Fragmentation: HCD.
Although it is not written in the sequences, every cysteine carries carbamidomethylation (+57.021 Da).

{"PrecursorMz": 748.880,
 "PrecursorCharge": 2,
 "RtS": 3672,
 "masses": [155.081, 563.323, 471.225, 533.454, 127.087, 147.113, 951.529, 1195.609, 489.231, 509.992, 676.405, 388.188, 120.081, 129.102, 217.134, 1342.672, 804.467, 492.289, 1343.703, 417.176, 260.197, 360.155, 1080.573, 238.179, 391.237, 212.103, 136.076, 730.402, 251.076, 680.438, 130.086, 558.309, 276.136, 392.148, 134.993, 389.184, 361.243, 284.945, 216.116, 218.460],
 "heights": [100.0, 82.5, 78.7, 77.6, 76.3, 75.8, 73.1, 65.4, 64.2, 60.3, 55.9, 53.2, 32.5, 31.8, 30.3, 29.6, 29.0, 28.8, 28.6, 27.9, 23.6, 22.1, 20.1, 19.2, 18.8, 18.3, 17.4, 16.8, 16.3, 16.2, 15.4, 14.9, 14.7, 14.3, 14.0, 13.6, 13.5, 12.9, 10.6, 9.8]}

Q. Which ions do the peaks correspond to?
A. 147.113 y1 +K, 260.197 y2 +L, 391.237 y3 +M, 492.289 y4 +T, 563.323 y5 +A, 676.405 y6 +I, 804.467 y7 +Q, 951.529 y8 +F, 1080.573 y9 +E, 1195.609 y10 +D, 1342.672 y11 +F, 155.081 b2 +GP, 417.176 b4 +FD, 129.102 y1-H2O, 130.086 y1-NH3, 127.087 a2, 389.184 a4, 276.136 internal FQ, 360.155 internal PFD, 120.081 imm F

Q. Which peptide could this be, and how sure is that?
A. GPFDEFQIATMLK
Certainty: 99%
Close rivals: none close

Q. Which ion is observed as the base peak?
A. m/z 155.081 is due to b2, that is, the first 2 residues (GP), charge 1+.